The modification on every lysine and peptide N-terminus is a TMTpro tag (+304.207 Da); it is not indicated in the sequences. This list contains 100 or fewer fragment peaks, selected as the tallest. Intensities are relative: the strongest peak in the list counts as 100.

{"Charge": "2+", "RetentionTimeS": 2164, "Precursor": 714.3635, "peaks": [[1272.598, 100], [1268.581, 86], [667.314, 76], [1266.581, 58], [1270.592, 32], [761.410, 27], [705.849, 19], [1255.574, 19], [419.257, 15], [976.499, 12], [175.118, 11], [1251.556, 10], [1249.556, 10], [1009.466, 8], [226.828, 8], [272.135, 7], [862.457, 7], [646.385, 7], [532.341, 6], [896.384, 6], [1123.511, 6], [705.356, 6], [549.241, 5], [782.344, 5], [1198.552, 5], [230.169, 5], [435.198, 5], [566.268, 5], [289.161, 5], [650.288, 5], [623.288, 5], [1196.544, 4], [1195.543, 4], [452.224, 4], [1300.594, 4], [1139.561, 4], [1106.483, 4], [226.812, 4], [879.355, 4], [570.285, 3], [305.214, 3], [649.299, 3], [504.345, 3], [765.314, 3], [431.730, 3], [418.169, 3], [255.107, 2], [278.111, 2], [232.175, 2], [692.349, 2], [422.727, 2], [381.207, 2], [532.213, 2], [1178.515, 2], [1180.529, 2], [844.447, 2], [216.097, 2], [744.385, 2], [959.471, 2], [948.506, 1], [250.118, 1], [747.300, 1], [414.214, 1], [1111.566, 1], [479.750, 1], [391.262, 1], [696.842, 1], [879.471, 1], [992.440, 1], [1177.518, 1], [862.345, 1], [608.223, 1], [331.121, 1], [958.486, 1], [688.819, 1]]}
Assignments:
- 667.314: y5
- 761.410: b4
- 705.849: parent-17^2
- 419.257: b1
- 976.499: b6
- 175.118: y1
- 1009.466: y8
- 272.135: y2-17
- 862.457: b5
- 646.385: b3
- 532.341: b2
- 896.384: y7
- 705.356: parent-18^2
- 549.241: y4-17
- 782.344: y6
- 435.198: y3-17
- 566.268: y4
- 289.161: y2
- 650.288: y5-17
- 452.224: y3
- 1139.561: b7
- 879.355: y7-17
- 305.214: cleaved tag
- 649.299: y5-18
- 504.345: a2
- 765.314: y6-17
- 844.447: b5-18
- 744.385: b4-17
- 959.471: b6-17
- 948.506: a6
- 1111.566: a7
- 391.262: a1
- 992.440: y8-17
- 331.121: int(NDT)
- 958.486: b6-18
Best hit: NLNDTNYNR
P(correct): 99%
Competing matches: none in contention
Modifications: only the fixed ones
Molecular formula: C53[13C]7H95N17[15N]2O21
Theoretical neutral mass: 1426.7125 Da
Intensity explained: 40%
Bonds covered: 8 of 8
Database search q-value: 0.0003
Precursor neutral mass: 1426.712 Da
Order taken from the database: none

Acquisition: Enzyme: trypsin. Instrument: Orbitrap Fusion Lumos.